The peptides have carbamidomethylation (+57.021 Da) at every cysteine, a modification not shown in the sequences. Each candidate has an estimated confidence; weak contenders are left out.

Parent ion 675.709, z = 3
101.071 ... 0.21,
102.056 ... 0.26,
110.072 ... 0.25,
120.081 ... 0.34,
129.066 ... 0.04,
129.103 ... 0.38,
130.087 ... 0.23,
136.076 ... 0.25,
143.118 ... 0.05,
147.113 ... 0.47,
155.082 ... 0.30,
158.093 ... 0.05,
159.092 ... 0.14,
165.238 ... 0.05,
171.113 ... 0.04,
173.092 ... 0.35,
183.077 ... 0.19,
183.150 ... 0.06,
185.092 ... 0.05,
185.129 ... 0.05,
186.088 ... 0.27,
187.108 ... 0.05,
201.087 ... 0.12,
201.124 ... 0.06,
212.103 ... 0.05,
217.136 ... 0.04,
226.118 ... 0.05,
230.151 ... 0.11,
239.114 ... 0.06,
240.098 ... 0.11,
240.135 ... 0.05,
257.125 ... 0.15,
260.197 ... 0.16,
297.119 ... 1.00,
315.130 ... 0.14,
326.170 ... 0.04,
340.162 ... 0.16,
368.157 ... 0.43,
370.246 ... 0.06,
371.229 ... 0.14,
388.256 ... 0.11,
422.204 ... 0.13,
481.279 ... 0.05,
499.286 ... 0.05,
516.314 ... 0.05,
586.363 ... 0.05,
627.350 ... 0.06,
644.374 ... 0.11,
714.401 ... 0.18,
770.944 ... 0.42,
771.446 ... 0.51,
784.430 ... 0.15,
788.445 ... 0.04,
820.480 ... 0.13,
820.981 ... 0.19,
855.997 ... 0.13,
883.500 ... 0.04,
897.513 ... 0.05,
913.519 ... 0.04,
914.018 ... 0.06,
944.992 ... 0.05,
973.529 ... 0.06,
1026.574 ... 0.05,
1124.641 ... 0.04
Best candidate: EANAVLARLNSELQQQLK (confidence 0.99)
Mods: none
Molecular formula: C86H149N27O29
Cleavages seen: 11 of 17
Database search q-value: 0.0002
Source protein: RalBP1-associated Eps domain-containing protein 2 (Reps2, Q80XA6)
Order not fixed by the main ion series: E1-A2, A7-N10, S11-L13
Peak labels: 101.071 Imm-Q | 102.056 a1 | 129.103 y1-H2O | 130.087 y1-NH3 | 143.118 int(AV-CO) | 147.113 y1 | 158.093 int(AN-CO) | 171.113 int(AV) | 173.092 a2 | 183.077 b2-H2O | 185.129 int(LA) | 186.088 int(AN) | 201.087 b2 | 257.125 int(QQ) | 260.197 y2 | 297.119 b3-H2O | 315.130 b3 | 368.157 b4-H2O | 370.246 y3-H2O | 371.229 y3-NH3 | 388.256 y3 | 499.286 y4-NH3 | 516.314 y4 | 627.350 y5-NH3 | 644.374 y5 | 714.401 y12(2+) | 770.944 y13(2+) | 771.446 y13(2+) isotope | 820.480 y14(2+) | 820.981 y14(2+) isotope | 855.997 y15(2+) | 973.529 y8

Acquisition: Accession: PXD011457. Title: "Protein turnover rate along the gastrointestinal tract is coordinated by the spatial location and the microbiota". Organism(s): Mus musculus. Recorded for this sample: fraction: SAX fraction pH 3. Enzymatic digestion was performed using trypsin. Method used for fragmentation: HCD.